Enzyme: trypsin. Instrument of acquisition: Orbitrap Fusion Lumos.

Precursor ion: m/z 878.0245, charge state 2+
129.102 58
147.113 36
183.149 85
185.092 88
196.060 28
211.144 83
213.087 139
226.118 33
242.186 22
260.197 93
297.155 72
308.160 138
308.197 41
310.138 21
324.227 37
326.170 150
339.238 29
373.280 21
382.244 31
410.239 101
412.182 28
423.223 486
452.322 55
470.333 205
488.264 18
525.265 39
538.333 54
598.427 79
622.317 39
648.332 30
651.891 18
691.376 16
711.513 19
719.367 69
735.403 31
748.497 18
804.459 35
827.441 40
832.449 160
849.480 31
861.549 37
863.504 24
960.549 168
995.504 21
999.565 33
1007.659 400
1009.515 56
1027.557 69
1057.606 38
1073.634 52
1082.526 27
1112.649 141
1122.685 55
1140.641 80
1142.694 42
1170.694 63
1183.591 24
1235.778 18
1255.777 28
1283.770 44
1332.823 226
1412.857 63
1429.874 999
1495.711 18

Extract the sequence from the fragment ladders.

With m/z 878.0245 and charge 2+, the precursor has a neutral mass of 1754.034 Da.

Here is the y series, read from the C-terminus and starting from water plus a proton (19.018):
y1 147.113: +128.095 = K
y2 260.197: +113.084 = L/I
y3 373.280: +113.083 = L/I
y4 470.333: +97.053 = P
y5 598.427: +128.094 = K
y6 711.513: +113.086 = L/I
y ion 1007.659: +296.146 = a gap (residues unknown)
y ion 1122.685: +115.026 = D
y ion 1235.778: +113.093 = L/I
y ion 1332.823: +97.045 = P
y ion 1429.874: +97.051 = P
Last y ion to MH+: 325.17 = a gap (residues unknown)

b series from the N-terminal end, starting value H+ (1.007):
b2 213.087: +212.080 = a gap consistent with D + P
b3 326.170: +113.083 = L/I
b4 423.223: +97.053 = P

Together the steps give <gap 212.080>LPPLD<gap 296.146>LKPLLK, with each open stretch written as its mass. Mass does not tell L from I, so L stands for either.

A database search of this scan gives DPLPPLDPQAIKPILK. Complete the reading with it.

212.080: DP, 212.080 by calculation
296.146: PQA, 296.148 by calculation
Calculated mass 1754.034 Da; observed 1754.034 Da.

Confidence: very strong, 99%
Peak annotations: 129.102 y1-H2O; 147.113 y1; 183.149 int(PL-CO); 185.092 a2; 211.144 int(PL); 213.087 b2; 226.118 int(PQ); 242.186 y2-H2O; 260.197 y2; 297.155 int(PQA); 308.160 b3-H2O; 308.197 int(PLP); 324.227 int(PIL); 326.170 b3; 339.238 int(IKP); 373.280 y3; 410.239 int(PQAI); 412.182 int(DPQA); 423.223 b4; 452.322 y4-H2O; 470.333 y4; 538.333 int(PQAIK); 598.427 y5; 622.317 int(PLDPQA); 648.332 int(PPLDPQ); 711.513 y6; 1007.659 y9; 1122.685 y10; 1235.778 y11; 1332.823 y12; 1412.857 y13-NH3; 1429.874 y13